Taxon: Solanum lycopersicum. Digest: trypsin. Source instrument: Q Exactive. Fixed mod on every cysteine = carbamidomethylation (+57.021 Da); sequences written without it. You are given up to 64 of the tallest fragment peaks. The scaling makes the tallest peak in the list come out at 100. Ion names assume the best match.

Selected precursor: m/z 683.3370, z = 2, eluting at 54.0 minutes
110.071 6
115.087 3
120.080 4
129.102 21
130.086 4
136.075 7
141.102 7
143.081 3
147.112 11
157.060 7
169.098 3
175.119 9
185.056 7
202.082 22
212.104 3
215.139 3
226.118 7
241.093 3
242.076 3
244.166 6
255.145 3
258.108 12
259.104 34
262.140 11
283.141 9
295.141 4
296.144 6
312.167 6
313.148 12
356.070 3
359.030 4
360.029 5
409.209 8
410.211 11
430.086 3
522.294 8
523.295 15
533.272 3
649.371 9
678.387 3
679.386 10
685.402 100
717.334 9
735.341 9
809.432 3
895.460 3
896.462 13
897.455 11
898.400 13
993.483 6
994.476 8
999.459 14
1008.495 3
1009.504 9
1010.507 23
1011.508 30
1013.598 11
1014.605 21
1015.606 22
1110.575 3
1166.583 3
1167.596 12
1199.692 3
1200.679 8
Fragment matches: 120.08 = imm F | 129.10 = y1-H2O | 130.09 = y1-NH3 | 147.11 = y1 | 185.06 = b2-NH3 | 202.08 = b2 | 241.09 = b3-H2O | 242.08 = b3-NH3 | 259.10 = b3 | 262.14 = y2 | 409.21 = y3 | 522.29 = y4 | 678.39 = y6 | 1008.50 = y9
Potential peptides:
1) SNGVNSEGVLFDK - 99%
PTMs: none | Theoretical neutral mass: 1364.6572 Da | Precursor mass error: +1.6 ppm | Bonds covered: 8 of 12 | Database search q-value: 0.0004 | Species: Solanum lycopersicum | Observed mass: 1364.659 Da